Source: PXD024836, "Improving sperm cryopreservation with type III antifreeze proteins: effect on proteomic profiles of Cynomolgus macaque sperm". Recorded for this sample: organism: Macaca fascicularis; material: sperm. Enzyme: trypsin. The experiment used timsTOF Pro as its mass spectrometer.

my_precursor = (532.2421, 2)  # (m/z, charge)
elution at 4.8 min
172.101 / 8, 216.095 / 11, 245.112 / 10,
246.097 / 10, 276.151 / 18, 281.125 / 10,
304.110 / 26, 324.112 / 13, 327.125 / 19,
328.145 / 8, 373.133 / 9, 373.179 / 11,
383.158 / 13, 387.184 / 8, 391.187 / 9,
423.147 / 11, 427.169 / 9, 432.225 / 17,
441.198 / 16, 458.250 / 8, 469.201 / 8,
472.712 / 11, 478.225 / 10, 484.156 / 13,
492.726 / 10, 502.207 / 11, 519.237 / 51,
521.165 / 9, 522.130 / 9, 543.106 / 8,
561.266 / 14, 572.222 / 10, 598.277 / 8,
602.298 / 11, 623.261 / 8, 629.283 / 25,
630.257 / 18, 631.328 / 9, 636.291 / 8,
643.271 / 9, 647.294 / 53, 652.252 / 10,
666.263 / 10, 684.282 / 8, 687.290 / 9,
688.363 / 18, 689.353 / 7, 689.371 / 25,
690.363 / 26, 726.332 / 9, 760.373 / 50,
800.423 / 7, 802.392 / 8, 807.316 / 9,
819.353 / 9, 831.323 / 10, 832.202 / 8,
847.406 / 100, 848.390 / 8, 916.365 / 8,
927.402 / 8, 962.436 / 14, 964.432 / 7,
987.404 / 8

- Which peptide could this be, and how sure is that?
  TDSLQNEEK (0.99)

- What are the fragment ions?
  276.151 (y2); 304.110 (b3); 373.133 (NEE internal); 387.184 (y3-H2O); 472.712 (y8-H2O++); 502.207 (y4-NH3); 519.237 (y4); 629.283 (y5-H2O); 630.257 (y5-NH3); 647.294 (y5); 760.373 (y6); 847.406 (y7); 962.436 (y8)

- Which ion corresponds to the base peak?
  At m/z 847.406: y7, corresponding to the last 7 residues (SLQNEEK), charge 1+.

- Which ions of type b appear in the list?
  b3.

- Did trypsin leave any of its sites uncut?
  There are none.